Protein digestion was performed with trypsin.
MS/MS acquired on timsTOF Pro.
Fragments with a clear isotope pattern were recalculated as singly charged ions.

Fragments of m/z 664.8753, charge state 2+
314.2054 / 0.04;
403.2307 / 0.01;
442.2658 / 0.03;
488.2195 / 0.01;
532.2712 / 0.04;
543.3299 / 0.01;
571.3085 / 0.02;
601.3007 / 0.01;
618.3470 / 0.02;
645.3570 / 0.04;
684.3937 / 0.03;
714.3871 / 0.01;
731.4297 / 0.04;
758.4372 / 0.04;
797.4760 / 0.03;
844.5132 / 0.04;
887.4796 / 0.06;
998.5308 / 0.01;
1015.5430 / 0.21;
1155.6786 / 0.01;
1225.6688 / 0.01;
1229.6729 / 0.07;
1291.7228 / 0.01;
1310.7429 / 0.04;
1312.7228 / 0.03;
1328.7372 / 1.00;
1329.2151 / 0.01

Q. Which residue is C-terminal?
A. Arginine [R].

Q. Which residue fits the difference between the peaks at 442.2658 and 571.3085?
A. Measured gap 129.0427 versus residue mass 129.0426: a match to glutamate (E).

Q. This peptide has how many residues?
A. Number of residues: 10.

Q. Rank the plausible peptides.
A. VK[hydroxyisobutyryl]QELLEEVR, probability 90%

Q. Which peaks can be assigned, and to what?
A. 403.2307: y3 +EVR | 532.2712: y4 +E | 645.3570: y5 +L | 758.4372: y6 +L | 887.4796: y7 +E | 1015.5430: y8 +Q | 1229.6729: y9 +K[hydroxyisobutyryl] | 314.2054: b2 +VK[hydroxyisobutyryl] | 442.2658: b3 +Q | 571.3085: b4 +E | 684.3937: b5 +L | 797.4760: b6 +L | 1328.7372: parent

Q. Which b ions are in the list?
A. b2, b3, b4, b5 and b6.